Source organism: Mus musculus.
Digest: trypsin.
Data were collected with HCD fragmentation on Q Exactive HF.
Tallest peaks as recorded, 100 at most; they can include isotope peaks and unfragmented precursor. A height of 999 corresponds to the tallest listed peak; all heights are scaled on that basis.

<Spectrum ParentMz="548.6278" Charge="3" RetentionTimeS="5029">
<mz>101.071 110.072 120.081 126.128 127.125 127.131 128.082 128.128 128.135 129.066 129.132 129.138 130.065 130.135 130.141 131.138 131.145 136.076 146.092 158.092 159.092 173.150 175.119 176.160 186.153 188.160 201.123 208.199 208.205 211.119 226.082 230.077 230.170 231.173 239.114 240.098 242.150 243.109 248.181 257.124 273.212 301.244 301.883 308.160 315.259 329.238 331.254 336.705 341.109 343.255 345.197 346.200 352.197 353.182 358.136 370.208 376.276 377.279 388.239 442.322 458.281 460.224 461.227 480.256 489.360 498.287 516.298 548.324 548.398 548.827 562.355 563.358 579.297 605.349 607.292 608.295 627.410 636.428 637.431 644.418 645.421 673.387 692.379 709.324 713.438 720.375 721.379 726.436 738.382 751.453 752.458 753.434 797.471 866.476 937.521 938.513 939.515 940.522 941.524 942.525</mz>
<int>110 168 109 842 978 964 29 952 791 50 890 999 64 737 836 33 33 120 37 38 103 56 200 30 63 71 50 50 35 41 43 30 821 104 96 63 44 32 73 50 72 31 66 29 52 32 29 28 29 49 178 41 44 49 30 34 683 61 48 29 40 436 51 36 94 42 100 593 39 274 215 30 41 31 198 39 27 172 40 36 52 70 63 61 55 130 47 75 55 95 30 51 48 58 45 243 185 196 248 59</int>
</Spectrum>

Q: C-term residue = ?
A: Lysine [K].

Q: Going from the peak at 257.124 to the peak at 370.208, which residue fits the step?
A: gap=113.084; residue=leucine or isoleucine (L/I); residue mass=113.084

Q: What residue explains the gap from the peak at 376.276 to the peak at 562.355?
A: Difference 186.079, in line with tryptophan (W) (residue mass 186.079).

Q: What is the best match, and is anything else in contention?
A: QQIQNDLNQWK[TMT6plex], probability 0.99

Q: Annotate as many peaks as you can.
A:
* 129.138 = reporter
* 127.125 = reporter
* 127.131 = reporter
* 128.128 = reporter
* 129.132 = reporter
* 126.128 = reporter
* 130.141 = reporter
* 230.170 = cleaved tag
* 128.135 = reporter
* 130.135 = reporter
* 376.276 = y1
* 562.355 = y2
* 101.071 = a1
* 231.173 = cleaved tag+i
* 159.092 = immonium W
* 239.114 = b2-H2O
* 673.387 = y3-NH3
* 240.098 = b2-NH3
* 377.279 = y1+i
* 709.324 = b6-H2O
* 257.124 = b2
* 353.182 = b3-NH3
* 352.197 = b3-H2O
* 480.256 = b4-H2O
* 370.208 = b3
* 131.138 = reporter
* 131.145 = reporter
* 563.358 = y2+i
* 358.136 = int(QND)

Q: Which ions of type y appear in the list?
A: y1 and y2.